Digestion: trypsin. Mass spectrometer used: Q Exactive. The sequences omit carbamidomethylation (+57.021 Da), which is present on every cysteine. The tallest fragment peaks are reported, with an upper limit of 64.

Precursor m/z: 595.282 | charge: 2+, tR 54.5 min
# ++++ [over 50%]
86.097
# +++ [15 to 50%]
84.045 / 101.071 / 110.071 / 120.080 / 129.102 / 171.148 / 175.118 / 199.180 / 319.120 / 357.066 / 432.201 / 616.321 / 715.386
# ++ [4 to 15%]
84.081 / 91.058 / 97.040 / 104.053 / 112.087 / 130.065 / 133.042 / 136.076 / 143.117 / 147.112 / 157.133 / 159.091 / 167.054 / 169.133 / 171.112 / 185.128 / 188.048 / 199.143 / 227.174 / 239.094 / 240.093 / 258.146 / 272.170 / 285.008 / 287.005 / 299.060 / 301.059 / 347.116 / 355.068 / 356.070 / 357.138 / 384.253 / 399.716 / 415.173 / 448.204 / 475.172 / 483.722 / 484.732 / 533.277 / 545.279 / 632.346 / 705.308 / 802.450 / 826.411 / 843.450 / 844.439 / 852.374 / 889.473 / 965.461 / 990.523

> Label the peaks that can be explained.
- imm Q-NH3, 84.05
- imm L/I, 86.10
- imm Q, 101.07
- imm R-NH3, 112.09
- a1, 133.04
- imm W, 159.09
- y1, 175.12
- a2, 319.12
- b2, 347.12
- y3-NH3, 415.17
- y3, 432.20
- b3, 475.17
- y4, 545.28
- y5, 616.32
- y6, 715.39
- y7-NH3, 826.41
- y7, 843.45

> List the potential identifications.
* CWQVAIPCR (prob. 99%)

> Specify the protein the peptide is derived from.
Methyltransferase FkbM domain-containing protein (NITMOv2_3503, A0A0K2GG09), residues 28 to 36.

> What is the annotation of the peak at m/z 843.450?
m/z 843.450: y7, the last 7 residues (QVAIPCR), charge 1+.

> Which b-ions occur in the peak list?
b2 and b3.